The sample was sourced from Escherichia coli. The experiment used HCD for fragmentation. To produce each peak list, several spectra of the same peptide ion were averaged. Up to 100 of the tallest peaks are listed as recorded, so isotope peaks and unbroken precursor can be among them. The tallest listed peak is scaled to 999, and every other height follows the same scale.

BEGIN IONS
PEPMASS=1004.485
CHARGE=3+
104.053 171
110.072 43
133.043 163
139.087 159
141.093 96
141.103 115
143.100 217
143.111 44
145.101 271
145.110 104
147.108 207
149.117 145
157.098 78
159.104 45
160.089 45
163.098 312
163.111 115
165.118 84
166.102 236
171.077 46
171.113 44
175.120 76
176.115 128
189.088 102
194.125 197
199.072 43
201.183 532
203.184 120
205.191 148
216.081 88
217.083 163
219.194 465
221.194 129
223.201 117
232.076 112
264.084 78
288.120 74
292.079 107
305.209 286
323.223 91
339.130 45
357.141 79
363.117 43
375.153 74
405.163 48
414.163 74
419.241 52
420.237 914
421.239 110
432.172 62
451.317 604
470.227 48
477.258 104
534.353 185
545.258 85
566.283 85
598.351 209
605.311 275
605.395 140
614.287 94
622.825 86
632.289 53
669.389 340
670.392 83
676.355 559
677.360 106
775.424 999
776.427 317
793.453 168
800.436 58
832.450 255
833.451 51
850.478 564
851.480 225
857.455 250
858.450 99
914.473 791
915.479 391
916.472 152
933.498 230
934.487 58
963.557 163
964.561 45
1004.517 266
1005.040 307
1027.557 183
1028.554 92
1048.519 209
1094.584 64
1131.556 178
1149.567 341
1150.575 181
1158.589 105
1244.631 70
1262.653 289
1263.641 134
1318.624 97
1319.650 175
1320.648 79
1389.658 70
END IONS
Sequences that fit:
1) (+304.21)-N(+0.98)GQAVGTN(+0.98)TIGSSEAC(+57.02)MLGGMAM(+15.99)K(+304.21) 99%
Mods: an iTRAQ 8-plex tag on the N-terminus, deamidation on N1, deamidation on N8, carbamidomethylation on C16, oxidation on M23 and an iTRAQ 8-plex tag on K24
Chemical formula: C108[13C]14H207N33[15N]2O44S4
Explained intensity: 68%
Cleavages seen: 21 of 23
Fragment assignments: 104.053 -> Imm-M, 133.043 -> Imm-C(cam), 157.098 -> internal-VG, 171.113 -> internal-AV, 189.088 -> internal-TN(+0.98)-CO, 199.072 -> internal-TN(+0.98)-H2O, 217.083 -> internal-TN(+0.98), 232.076 -> internal-AC(+57.02), 264.084 -> internal-C(+57.02)M-CO, 288.120 -> internal-SEA, 292.079 -> internal-C(+57.02)M, 305.209 -> tag ion, 363.117 -> internal-AC(+57.02)M, 375.153 -> internal-GTN(+0.98)T, 405.163 -> internal-C(+57.02)ML, 420.237 -> b1, 421.239 -> b1 13C, 451.317 -> y1, 477.258 -> b2, 534.353 -> y2-CH4SO, 598.351 -> y2, 605.311 -> b3, 605.395 -> y3-CH4SO, 669.389 -> y3, 670.392 -> y3 13C, 676.355 -> b4, 677.360 -> b4 13C, 775.424 -> b5, 776.427 -> b5 13C, 793.453 -> y5-CH4SO, 800.436 -> y4, 832.450 -> b6, 833.451 -> b6 13C, 850.478 -> y6-CH4SO, 851.480 -> y6-CH4SO 13C, 857.455 -> y5, 858.450 -> y5 13C, 914.473 -> y6, 915.479 -> y6 13C, 916.472 -> y6 13C2, 933.498 -> b7, 934.487 -> b7 13C, 963.557 -> y7-CH4SO, 964.561 -> y7-CH4SO 13C, 1027.557 -> y7, 1028.554 -> y7 13C, 1048.519 -> b8, 1094.584 -> y8-CH4SO, 1131.556 -> b9-H2O, 1149.567 -> b9, 1150.575 -> b9 13C, 1158.589 -> y8, 1244.631 -> b10-H2O, 1262.653 -> b10, 1263.641 -> b10 13C, 1318.624 -> y9, 1319.650 -> b11, 1320.648 -> b11 13C, 1389.658 -> y10